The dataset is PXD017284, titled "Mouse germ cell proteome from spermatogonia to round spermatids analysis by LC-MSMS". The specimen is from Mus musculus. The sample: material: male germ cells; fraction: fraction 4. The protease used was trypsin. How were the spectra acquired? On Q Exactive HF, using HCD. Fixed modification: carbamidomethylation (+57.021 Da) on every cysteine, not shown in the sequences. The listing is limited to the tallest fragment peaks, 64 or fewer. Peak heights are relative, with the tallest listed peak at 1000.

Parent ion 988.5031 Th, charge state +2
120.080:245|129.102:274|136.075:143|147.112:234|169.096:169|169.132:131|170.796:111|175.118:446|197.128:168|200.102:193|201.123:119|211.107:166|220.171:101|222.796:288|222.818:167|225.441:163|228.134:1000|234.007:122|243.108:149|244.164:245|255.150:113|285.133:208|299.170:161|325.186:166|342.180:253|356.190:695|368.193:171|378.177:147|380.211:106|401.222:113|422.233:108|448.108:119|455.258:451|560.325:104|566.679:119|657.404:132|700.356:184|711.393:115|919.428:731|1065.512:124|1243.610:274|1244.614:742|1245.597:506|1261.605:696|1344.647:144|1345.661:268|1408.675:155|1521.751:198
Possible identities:
1) LNQVIFPVSYN[+0.9840]DKFYK (confidence 0.85)
Molecular formula: C95H138N20O26
Bonds covered: 7 of 15
Species: Mus musculus
Observed mass: 1974.992 Da
Stretches of unproven order: L1-N2, P7-N11, D12-Y15
Assignments:
- 147.112: y1
- 700.356: y5
- 1261.605: y10
- 1408.675: y11
- 1521.751: y12
- 228.134: b2
- 356.190: b3
- 455.258: b4
- 129.102: y1-H2O
- 211.107: b2-NH3
- 120.080: imm. F
- 136.075: imm. Y